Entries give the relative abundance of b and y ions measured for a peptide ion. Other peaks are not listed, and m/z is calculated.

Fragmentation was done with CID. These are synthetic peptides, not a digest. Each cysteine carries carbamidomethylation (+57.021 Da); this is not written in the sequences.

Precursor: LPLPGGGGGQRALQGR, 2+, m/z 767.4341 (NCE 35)
232.140[0.02] (y2); 324.228[0.05] (b3); 360.199[0.03] (y3)
421.281[0.01] (b4); 471.765[0.01] (y9^2); 473.283[0.05] (y4)
478.302[0.04] (b5); 500.276[0.02] (y10^2); 528.786[0.03] (y11^2)
531.296[0.02] (b12^2); 535.324[0.02] (b6); 544.320[0.17] (y5)
557.297[0.02] (y12^2); 592.345[0.01] (b7); 605.824[1.00] (y13^2)
649.367[0.01] (b8); 651.867[0.02] (b14^2); 662.366[0.31] (y14^2)
680.378[0.05] (b15^2); 700.421[0.03] (y6); 706.388[0.02] (b9)
710.892[0.40] (y15^2); 828.480[0.01] (y7); 834.447[0.04] (b10)
885.501[0.01] (y8); 942.523[0.01] (y9); 990.548[0.10] (b11)
999.544[0.02] (y10); 1056.566[0.02] (y11); 1061.585[0.04] (b12)
1113.587[0.02] (y12); 1174.669[0.05] (b13); 1210.640[0.17] (y13)
1302.728[0.03] (b14); 1323.724[0.03] (y14); 1359.749[0.12] (b15)

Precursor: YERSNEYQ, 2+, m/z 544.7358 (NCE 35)
293.113[0.08] (b2); 310.140[0.39] (y2); 325.648[0.02] (b5^2)
390.170[0.03] (b6^2); 449.214[0.13] (b3); 463.204[0.15] (y7^2)
471.701[0.28] (b7^2); 536.246[0.39] (b4); 640.257[0.04] (y5)
650.289[0.08] (b5); 779.332[0.65] (b6); 796.358[0.13] (y6)
925.401[0.07] (y7); 942.395[1.00] (b7)

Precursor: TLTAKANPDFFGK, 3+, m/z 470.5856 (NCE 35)
215.139[0.11] (b2); 316.187[0.01] (b3); 351.203[0.05] (y3)
355.679[0.21] (y6^2); 387.224[0.01] (b4); 448.219[0.02] (y8^2)
456.743[0.01] (b9^2); 498.271[0.02] (y4); 512.267[0.06] (y9^2)
547.785[0.08] (y10^2); 598.309[1.00] (y11^2); 603.811[0.01] (b11^2)
613.298[0.03] (y5); 700.399[0.04] (b7); 710.351[0.14] (y6)

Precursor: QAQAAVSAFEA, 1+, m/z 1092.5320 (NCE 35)
470.236[0.03] (b5); 524.235[0.03] (y5); 569.304[0.10] (b6)
623.304[0.03] (y6); 656.336[0.08] (b7); 694.341[0.02] (y7)
727.373[0.17] (b8); 765.378[0.02] (y8); 874.442[0.43] (b9)
964.473[0.01] (y10); 1003.484[1.00] (b10)

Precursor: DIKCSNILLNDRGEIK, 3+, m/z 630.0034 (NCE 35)
260.197[0.25] (y2); 301.685[0.12] (y5^2); 472.762[0.05] (y8^2)
517.244[0.08] (b4); 529.304[0.05] (y9^2); 586.311[0.10] (b10^2)
602.362[0.15] (y5); 604.276[0.03] (b5); 686.383[0.38] (y12^2)
717.389[0.03] (y6); 718.319[0.05] (b6); 766.398[0.97] (y13^2)
814.907[1.00] (b14^2); 830.446[0.83] (y14^2); 831.432[0.28] (y7)
871.449[0.15] (b15^2); 944.516[0.12] (y8); 1057.600[0.08] (y9)
1286.641[0.05] (b11)

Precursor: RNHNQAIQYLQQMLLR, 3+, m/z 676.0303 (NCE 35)
201.147[0.01] (y3^2); 204.609[0.05] (b3^2); 261.630[0.03] (b4^2)
271.151[0.03] (b2); 288.203[0.17] (y2); 325.660[0.19] (b5^2)
330.697[0.02] (y5^2); 361.178[0.23] (b6^2); 394.726[0.05] (y6^2)
401.287[0.15] (y3); 408.210[0.09] (b3); 417.720[0.23] (b7^2)
451.268[0.08] (y7^2); 481.749[0.78] (b8^2); 522.253[0.12] (b4)
532.328[0.30] (y4); 532.800[0.14] (y8^2); 563.281[1.00] (b9^2)
596.829[0.13] (y9^2); 619.823[0.85] (b10^2); 650.312[0.26] (b5)
653.371[0.13] (y10^2); 660.386[0.36] (y5); 683.852[0.08] (b11^2)
721.349[0.34] (b6); 747.882[0.30] (b12^2); 752.919[0.09] (y12^2)
788.445[0.53] (y6); 809.940[0.06] (y13^2); 813.402[0.24] (b13^2)
834.433[0.30] (b7); 869.944[0.59] (b14^2); 878.470[0.17] (y14^2)
901.529[0.36] (y7); 926.486[0.50] (b15^2); 935.491[0.05] (y15^2)
962.492[0.14] (b8); 1064.592[0.22] (y8); 1125.555[0.06] (b9)
1192.651[0.16] (y9); 1238.639[0.03] (b10); 1376.772[0.01] (y11)

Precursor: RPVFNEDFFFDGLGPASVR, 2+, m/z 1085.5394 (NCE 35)
529.309[0.01] (y5); 586.331[0.02] (y6); 699.415[0.01] (y7)
743.383[0.04] (b6); 756.436[1.00] (y8); 858.410[0.29] (b7)
871.463[0.02] (y9); 1005.479[0.01] (b8); 1018.532[0.01] (y10)
1152.547[0.01] (b9); 1165.600[0.02] (y11); 1299.616[0.02] (b10)
1312.668[0.32] (y12); 1414.643[0.54] (b11); 1427.695[0.04] (y13)
1556.738[0.01] (y14); 1584.748[0.02] (b13); 1641.770[0.01] (b14)
1916.918[0.02] (y17)

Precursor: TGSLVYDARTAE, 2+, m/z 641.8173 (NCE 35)
219.098[0.02] (y2); 246.108[0.03] (b3); 320.145[0.03] (y3)
359.193[0.08] (b4); 413.190[0.48] (y7^2); 458.261[0.36] (b5)
476.246[0.13] (y4); 482.248[0.01] (b9^2); 519.267[0.04] (y9^2)
532.772[0.07] (b10^2); 547.283[0.15] (y5); 562.783[0.05] (y10^2)
568.291[0.37] (b11^2); 591.293[0.02] (y11^2); 621.324[0.09] (b6)
662.310[0.23] (y6); 736.351[0.08] (b7); 807.388[0.06] (b8)
825.374[1.00] (y7); 924.442[0.28] (y8); 963.489[0.14] (b9)
1037.526[0.05] (y9); 1064.537[0.06] (b10); 1124.558[0.02] (y10)
1135.574[0.06] (b11)

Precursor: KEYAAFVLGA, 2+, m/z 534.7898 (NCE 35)
260.160[0.19] (y3); 359.229[0.10] (y4); 405.213[0.08] (b7^2)
421.208[0.04] (b3); 461.755[0.27] (b8^2); 490.266[1.00] (b9^2)
492.245[0.08] (b4); 506.297[0.38] (y5); 563.282[0.37] (b5)
577.334[0.08] (y6); 710.351[0.18] (b6); 809.419[0.37] (b7)
811.435[0.02] (y8); 922.503[0.37] (b8); 979.525[0.02] (b9)